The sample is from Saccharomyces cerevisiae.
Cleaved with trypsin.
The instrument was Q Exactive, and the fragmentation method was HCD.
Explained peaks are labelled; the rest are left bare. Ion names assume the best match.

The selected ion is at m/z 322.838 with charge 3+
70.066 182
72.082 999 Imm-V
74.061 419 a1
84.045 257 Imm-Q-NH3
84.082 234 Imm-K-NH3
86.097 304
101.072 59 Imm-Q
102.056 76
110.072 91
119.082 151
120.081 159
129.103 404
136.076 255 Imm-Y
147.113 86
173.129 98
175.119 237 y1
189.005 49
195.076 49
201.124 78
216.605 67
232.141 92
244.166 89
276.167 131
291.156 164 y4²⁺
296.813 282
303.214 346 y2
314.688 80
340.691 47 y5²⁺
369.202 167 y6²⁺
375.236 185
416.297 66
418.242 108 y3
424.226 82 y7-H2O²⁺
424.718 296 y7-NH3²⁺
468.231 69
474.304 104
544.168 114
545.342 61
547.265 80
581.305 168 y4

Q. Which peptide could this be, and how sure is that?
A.
1. TQGVYDKR [almost certain]